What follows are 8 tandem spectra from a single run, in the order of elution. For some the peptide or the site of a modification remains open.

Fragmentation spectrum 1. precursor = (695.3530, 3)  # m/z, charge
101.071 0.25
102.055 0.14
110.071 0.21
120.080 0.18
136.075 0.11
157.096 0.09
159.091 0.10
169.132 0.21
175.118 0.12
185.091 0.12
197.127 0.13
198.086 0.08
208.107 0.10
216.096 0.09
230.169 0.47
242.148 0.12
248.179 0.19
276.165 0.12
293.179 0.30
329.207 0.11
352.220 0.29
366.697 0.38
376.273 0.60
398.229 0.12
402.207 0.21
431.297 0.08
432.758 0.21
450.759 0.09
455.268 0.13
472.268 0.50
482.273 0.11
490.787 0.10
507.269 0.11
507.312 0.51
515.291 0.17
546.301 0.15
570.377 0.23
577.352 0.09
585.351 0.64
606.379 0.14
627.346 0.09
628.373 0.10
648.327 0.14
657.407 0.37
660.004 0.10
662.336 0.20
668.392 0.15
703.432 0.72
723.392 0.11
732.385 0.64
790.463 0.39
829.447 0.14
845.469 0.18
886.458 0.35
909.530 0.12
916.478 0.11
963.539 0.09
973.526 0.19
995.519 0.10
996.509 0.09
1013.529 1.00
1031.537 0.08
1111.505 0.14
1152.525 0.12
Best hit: [+229.1629]-NQLM[+15.9949]LQPSSNLLGS[+79.9663]TR (0.95)
Source protein: Uncharacterized protein si:ch211-106k21.5 isoform X1 (si:ch211-106k21.5, A0A8M1Q782); Order not fixed by the main ion series: N1-Q2, P7-S14
Fragment annotation: 101.071 -> imm Q; 175.118 -> y(1); 230.169 -> cleaved tag; 276.165 -> y(2); 402.207 -> y(4)-H3PO4; 472.268 -> b(2); 507.269 -> y(10)-H3PO4++; 515.291 -> y(5)-H3PO4; 585.351 -> b(3); 628.373 -> y(6)-H3PO4; 668.392 -> b(4)-CH4SO; 732.385 -> b(4); 829.447 -> y(8)-H3PO4; 845.469 -> b(5); 909.530 -> b(6)-CH4SO; 916.478 -> y(9)-H3PO4; 973.526 -> b(6); 1013.529 -> y(10)-H3PO4; 1111.505 -> y(10)

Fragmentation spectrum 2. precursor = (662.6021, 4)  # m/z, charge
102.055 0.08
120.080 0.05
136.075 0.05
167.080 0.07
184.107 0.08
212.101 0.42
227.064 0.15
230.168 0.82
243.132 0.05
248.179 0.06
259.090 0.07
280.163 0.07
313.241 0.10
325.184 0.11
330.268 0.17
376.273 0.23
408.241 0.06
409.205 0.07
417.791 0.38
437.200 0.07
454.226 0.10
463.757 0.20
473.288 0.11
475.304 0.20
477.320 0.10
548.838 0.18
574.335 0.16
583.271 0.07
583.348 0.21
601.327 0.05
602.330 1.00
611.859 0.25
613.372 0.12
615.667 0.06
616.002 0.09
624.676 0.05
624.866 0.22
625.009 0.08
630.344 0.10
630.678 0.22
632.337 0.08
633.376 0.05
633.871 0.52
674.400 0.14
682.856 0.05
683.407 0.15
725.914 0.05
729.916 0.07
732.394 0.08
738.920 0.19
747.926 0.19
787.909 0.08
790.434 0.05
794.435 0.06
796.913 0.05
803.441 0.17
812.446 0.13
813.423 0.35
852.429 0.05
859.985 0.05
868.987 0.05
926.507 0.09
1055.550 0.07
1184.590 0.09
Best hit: [+42.0106]-SDK[+229.1629]PNLEEVTS[+79.9663]FDK[+229.1629]TK[+229.1629] (0.99)
Source protein: Thymosin beta (tmsb4x, Q45QT2); Order not fixed by the main ion series: S1-K3, P4-N5
Fragment annotation: 102.055 -> a(1); 120.080 -> imm F; 184.107 -> int PN-CO; 212.101 -> int PN; 227.064 -> b(2)-H2O; 230.168 -> cleaved tag; 243.132 -> int LE; 259.090 -> int EE; 325.184 -> int PNL; 376.273 -> y(1); 417.791 -> y(3)++; 454.226 -> int PNLE; 463.757 -> b(6)++; 473.288 -> int DK[+229.1629]; 475.304 -> y(4)++; 477.320 -> y(2); 548.838 -> y(5)++; 574.335 -> a(3); 583.271 -> int PNLEE; 583.348 -> y(6)-H3PO4++; 602.330 -> b(3); 632.337 -> y(6)++; 633.871 -> y(7)-H3PO4++; 682.856 -> y(7)++; 683.407 -> y(8)-H3PO4++; 732.394 -> y(8)++; 747.926 -> y(9)-H3PO4++; 787.909 -> y(9)-H2O++; 796.913 -> y(9)++; 812.446 -> y(10)-H3PO4++; 813.423 -> b(5); 852.429 -> y(10)-H2O++; 868.987 -> y(11)-H3PO4++; 926.507 -> b(6); 1055.550 -> b(7); 1184.590 -> b(8)

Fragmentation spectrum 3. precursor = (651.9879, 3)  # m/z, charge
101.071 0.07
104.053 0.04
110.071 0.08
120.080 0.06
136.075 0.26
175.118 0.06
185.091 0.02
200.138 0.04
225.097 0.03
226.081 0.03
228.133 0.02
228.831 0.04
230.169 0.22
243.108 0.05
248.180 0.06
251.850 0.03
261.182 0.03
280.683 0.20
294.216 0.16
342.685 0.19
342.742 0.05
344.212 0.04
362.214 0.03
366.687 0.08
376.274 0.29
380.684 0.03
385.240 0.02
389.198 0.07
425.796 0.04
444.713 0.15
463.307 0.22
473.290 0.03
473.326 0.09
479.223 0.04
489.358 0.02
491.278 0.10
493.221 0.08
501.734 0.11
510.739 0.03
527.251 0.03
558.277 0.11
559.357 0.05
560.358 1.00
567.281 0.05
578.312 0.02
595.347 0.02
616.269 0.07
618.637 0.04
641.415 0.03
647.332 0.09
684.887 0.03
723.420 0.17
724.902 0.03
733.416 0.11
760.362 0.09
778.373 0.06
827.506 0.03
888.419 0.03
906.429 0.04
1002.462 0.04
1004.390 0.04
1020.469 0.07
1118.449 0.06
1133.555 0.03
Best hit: [+229.1629]-NFSS[+79.9663]MQNLYPSK[+229.1629] (0.95)
Source protein: NEDD4-binding protein 3 isoform X1 (n4bp3, A0AC58H8X7); Order not fixed by the main ion series: S4-N7
Fragment annotation: 101.071 -> imm Q; 104.053 -> imm M; 120.080 -> imm F; 136.075 -> imm Y; 185.091 -> int PS; 200.138 -> int NL-CO; 228.133 -> int NL; 230.169 -> cleaved tag; 243.108 -> int QN; 280.683 -> y(3)++; 344.212 -> b(1); 362.214 -> y(4)++; 376.274 -> y(1); 463.307 -> y(2); 491.278 -> b(2); 560.358 -> y(3); 578.312 -> b(3); 647.332 -> b(4)-H3PO4; 723.420 -> y(4); 778.373 -> b(5)-H3PO4; 906.429 -> b(6)-H3PO4; 1020.469 -> b(7)-H3PO4; 1118.449 -> b(7); 1133.555 -> b(8)-H3PO4

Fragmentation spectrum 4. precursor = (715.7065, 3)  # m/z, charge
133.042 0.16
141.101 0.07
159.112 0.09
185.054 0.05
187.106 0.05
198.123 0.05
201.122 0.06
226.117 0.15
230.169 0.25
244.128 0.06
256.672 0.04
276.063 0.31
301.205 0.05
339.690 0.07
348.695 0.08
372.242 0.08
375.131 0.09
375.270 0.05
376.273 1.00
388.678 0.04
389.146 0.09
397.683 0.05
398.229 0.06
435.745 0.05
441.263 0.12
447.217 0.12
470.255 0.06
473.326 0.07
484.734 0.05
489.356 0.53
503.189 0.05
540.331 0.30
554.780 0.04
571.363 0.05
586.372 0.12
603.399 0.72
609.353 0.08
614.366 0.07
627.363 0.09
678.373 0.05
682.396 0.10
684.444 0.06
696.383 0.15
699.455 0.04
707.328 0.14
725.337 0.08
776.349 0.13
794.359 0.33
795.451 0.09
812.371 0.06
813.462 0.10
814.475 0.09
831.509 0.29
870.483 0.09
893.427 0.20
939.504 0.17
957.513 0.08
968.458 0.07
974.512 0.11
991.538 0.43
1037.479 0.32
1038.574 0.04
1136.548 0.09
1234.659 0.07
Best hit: [+229.1629]-AAS[+79.9663]VSSVGSVC[+57.0215]DLNLK[+229.1629] (0.99)
Source protein: Filamin-B isoform X1 (flnba, A0AC58GU10); Order not fixed by the main ion series: S3-S5, S9-V10, D12-L13
Fragment annotation: 133.042 -> imm C(cam); 159.112 -> int VS-CO; 187.106 -> int VS; 226.117 -> int SVG-H2O; 230.169 -> cleaved tag; 244.128 -> int SVG; 276.063 -> int C[+57.0215]D; 301.205 -> b(1); 372.242 -> b(2); 375.131 -> int VC[+57.0215]D; 376.273 -> y(1); 389.146 -> int C[+57.0215]DL; 441.263 -> b(3)-H3PO4; 489.356 -> y(2); 503.189 -> int C[+57.0215]DLN; 540.331 -> b(4)-H3PO4; 586.372 -> y(3)-NH3; 603.399 -> y(3); 627.363 -> b(5)-H3PO4; 699.455 -> y(4)-NH3; 707.328 -> b(5)-H2O; 725.337 -> b(5); 794.359 -> b(6)-H2O; 812.371 -> b(6); 813.462 -> b(7)-H3PO4; 814.475 -> y(5)-NH3; 831.509 -> y(5); 870.483 -> b(8)-H3PO4; 893.427 -> b(7)-H2O; 957.513 -> b(9)-H3PO4; 968.458 -> b(8); 974.512 -> y(6)-NH3; 991.538 -> y(6); 1037.479 -> b(9)-H2O; 1136.548 -> b(10)-H2O; 1234.659 -> y(9)

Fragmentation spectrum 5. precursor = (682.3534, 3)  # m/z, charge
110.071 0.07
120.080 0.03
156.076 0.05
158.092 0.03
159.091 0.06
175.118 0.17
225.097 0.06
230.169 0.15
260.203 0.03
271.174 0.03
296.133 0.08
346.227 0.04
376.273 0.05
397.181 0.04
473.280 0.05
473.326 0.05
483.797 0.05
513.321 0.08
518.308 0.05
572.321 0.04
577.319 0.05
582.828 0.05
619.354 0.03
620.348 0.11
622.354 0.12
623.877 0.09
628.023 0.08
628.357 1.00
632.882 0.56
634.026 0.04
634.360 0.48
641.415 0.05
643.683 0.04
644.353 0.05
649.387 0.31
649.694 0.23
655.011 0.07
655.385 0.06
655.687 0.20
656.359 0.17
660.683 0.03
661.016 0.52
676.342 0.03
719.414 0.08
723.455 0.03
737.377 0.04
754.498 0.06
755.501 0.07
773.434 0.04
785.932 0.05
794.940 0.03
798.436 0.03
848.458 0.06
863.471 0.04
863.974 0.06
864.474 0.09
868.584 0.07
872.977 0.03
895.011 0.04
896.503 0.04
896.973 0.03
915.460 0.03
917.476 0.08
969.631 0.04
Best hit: [+229.1629]-M[+15.9949]SLPLSRS[+79.9663]EVFGQLR (0.75); else [+229.1629]-M[+15.9949]SLPLS[+79.9663]RSEVFGQLR (0.20)
The site of the modification is ambiguous.
Source protein: Glucose-6-phosphate 1-dehydrogenase (g6pd, A0A8M2B959)
Fragment annotation under the best match: 120.080 -> imm F; 158.092 -> y(1)-NH3; 175.118 -> y(1); 230.169 -> cleaved tag; 271.174 -> y(2)-NH3; 473.280 -> y(4); 513.321 -> b(3)-CH4SO; 577.319 -> b(3); 620.348 -> y(5); 649.694 -> precursor-H3PO4+++; 656.359 -> b(4)-H2O; 661.016 -> precursor-CH4SO+++; 676.342 -> precursor-H2O+++; 719.414 -> y(6); 723.455 -> b(5)-CH4SO; 785.932 -> y(14)-H3PO4++; 848.458 -> y(7); 917.476 -> y(8)-H3PO4

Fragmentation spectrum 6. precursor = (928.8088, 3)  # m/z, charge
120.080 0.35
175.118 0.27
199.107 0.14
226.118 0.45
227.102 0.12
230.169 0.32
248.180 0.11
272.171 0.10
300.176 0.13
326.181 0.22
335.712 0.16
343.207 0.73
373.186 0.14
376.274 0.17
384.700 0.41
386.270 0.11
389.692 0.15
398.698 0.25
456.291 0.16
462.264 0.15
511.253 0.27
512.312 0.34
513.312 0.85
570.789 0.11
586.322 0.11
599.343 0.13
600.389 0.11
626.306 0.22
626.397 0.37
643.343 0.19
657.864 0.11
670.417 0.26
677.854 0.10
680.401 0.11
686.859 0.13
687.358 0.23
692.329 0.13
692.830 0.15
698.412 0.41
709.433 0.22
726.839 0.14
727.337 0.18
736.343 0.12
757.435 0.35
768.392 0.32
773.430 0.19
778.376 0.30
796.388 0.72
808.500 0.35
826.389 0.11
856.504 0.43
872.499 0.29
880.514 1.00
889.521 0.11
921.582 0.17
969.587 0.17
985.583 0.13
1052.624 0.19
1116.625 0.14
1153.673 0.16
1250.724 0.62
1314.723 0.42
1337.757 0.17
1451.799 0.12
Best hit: [+229.1629]-RGS[+79.9663]SVPQFTNSPTM[+15.9949]IVMIGLPAR (0.70); else [+229.1629]-RGS[+79.9663]SVPQFTNSPTMIVM[+15.9949]IGLPAR (0.20); else [+229.1629]-RGSS[+79.9663]VPQFTNSPTM[+15.9949]IVMIGLPAR (0.10)
The site of the modification is ambiguous.
Source protein: 6-phosphofructo-2-kinase/fructose-2, 6-bisphosphatase isoform X1 (si:dkey-96f10.1, A0A8M1RL50)
Fragment annotation under the best match: 120.080 -> imm F; 175.118 -> y(1); 199.107 -> int PT; 226.118 -> int PQ; 230.169 -> cleaved tag; 300.176 -> b(4)-H3PO4++; 326.181 -> y(3)-NH3; 343.207 -> y(3); 373.186 -> int PQF; 386.270 -> b(1); 389.692 -> b(5)-H2O++; 398.698 -> b(5)++; 456.291 -> y(4); 462.264 -> b(7)-H3PO4++; 511.253 -> b(7)++; 512.312 -> b(3)-H3PO4; 513.312 -> y(5); 586.322 -> b(9)-H3PO4++; 599.343 -> b(4)-H3PO4; 626.306 -> b(9)-H2O++; 626.397 -> y(6); 643.343 -> b(10)-H3PO4++; 657.864 -> y(12)++; 686.859 -> b(11)-H3PO4++; 692.329 -> b(10)++; 692.830 -> b(10)++ M+1; 698.412 -> b(5)-H3PO4; 726.839 -> b(11)-H2O++; 727.337 -> b(11)-NH3++; 757.435 -> y(7); 768.392 -> a(5); 778.376 -> b(5)-H2O; 796.388 -> b(5); 826.389 -> b(13)-NH3++; 856.504 -> y(8); 969.587 -> y(9); 1052.624 -> y(10)-CH4SO; 1116.625 -> y(10); 1153.673 -> y(11)-CH4SO; 1250.724 -> y(12)-CH4SO; 1314.723 -> y(12); 1337.757 -> y(13)-CH4SO; 1451.799 -> y(14)-CH4SO

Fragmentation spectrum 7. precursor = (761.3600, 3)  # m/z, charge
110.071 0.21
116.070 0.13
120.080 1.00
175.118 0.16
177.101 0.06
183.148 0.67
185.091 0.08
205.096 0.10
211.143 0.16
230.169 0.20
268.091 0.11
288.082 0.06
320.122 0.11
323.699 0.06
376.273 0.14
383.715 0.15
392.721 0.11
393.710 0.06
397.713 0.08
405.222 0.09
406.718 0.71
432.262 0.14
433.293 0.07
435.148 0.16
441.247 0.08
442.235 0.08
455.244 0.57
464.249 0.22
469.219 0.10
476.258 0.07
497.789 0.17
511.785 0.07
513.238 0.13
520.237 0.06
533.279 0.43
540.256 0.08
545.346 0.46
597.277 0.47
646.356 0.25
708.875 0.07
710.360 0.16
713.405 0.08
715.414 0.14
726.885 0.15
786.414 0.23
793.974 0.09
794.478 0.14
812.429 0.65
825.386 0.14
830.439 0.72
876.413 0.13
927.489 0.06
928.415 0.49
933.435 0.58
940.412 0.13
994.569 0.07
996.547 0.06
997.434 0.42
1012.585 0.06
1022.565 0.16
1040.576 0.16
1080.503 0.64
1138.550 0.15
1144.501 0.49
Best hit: [+229.1629]-TTLTS[+79.9663]DPIFGDDLGAFM[+15.9949]R (0.85); else [+229.1629]-TTLT[+79.9663]SDPIFGDDLGAFM[+15.9949]R (0.15)
The site of the modification is ambiguous.
Source protein: Fibrinogen alpha chain (fga, B8A5L6); Order not fixed by the main ion series: T1-T2, T4-D6, P7-I8, F16-M17
Fragment annotation under the best match: 120.080 -> imm F; 175.118 -> y(1); 230.169 -> cleaved tag; 288.082 -> int GDD; 320.122 -> int FGD; 405.222 -> y(3)-CH4SO; 432.262 -> b(2); 435.148 -> int FGDD; 469.219 -> y(3); 476.258 -> y(4)-CH4SO; 533.279 -> y(5)-CH4SO; 540.256 -> y(4); 545.346 -> b(3); 597.277 -> y(5); 710.360 -> y(6); 715.414 -> b(5)-H3PO4; 825.386 -> y(7); 830.439 -> b(6)-H3PO4; 876.413 -> y(8)-CH4SO; 927.489 -> b(7)-H3PO4; 928.415 -> b(6); 933.435 -> y(9)-CH4SO; 940.412 -> y(8); 997.434 -> y(9); 1040.576 -> b(8)-H3PO4; 1080.503 -> y(10)-CH4SO; 1138.550 -> b(8); 1144.501 -> y(10)

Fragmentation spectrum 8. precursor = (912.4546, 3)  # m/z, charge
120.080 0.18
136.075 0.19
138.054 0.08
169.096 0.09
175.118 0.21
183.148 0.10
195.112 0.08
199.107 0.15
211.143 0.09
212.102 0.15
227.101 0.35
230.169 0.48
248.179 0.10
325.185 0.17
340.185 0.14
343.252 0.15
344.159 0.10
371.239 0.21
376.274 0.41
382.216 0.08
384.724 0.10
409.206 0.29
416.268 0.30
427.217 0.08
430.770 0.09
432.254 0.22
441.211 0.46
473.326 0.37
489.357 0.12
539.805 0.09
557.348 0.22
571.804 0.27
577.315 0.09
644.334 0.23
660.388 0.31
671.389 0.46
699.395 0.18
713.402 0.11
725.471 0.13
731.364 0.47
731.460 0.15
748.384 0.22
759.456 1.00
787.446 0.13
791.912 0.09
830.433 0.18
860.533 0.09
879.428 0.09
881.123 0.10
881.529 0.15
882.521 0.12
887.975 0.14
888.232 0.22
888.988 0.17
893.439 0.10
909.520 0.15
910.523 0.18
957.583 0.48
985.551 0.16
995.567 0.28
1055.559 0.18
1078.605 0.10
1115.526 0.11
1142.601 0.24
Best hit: [+229.1629]-LVDNPLNM[+15.9949]PPYT[+79.9663]PPPILS[+79.9663]PVR (0.90); else [+229.1629]-LVDNPLNM[+15.9949]PPY[+79.9663]TPPPILS[+79.9663]PVR (0.10)
The site of the modification is ambiguous.
Source protein: Mitotic deacetylase-associated SANT domain protein (mideasb, A0AC58HPL0); Order not fixed by the main ion series: V2-D3, P5-L6, P9-T12, P13-S18, P19-V20
Fragment annotation under the best match: 136.075 -> imm Y; 175.118 -> y(1); 230.169 -> cleaved tag; 325.185 -> int NPL; 343.252 -> b(1); 371.239 -> y(3); 430.770 -> y(8)-H3PO4++; 557.348 -> b(3); 671.389 -> b(4); 748.384 -> y(13)-H3PO4++; 860.533 -> y(8)-H3PO4; 881.529 -> b(6); 957.583 -> y(9)-H3PO4; 995.567 -> b(7); 1055.559 -> y(9); 1078.605 -> b(8)-CH4SO; 1142.601 -> b(8)

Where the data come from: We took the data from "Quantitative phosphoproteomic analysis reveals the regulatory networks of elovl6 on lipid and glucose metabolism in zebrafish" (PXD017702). The sample is from Danio rerio. The study asks how loss of the fatty acid elongase elovl6 rewires lipid and glucose metabolism in zebrafish liver. Livers of wild-type and elovl6 knockout fish (three fish pooled per sample, three samples per genotype) were analysed by transcriptomics, TMT proteomics and TMT phosphoproteomics. These runs are high-pH fractions of one TMT-labelled, phosphopeptide-enriched pool holding both genotypes. Liver lysis in 8 M urea, trypsin digestion, TMT labelling and pooling, high-pH reverse-phase fractionation into 6 fractions, IMAC phosphopeptide enrichment; nanoLC (EASY-nLC 1000) Q Exactive Plus DDA, HCD. Recorded for this sample: material: liver; extract: IMAC phosphopeptide enrichment; tmt mix: wild type and elovl6 knockout livers. The protein sample was treated with trypsin for digestion. Instrument = Q Exactive Plus; fragmentation = HCD.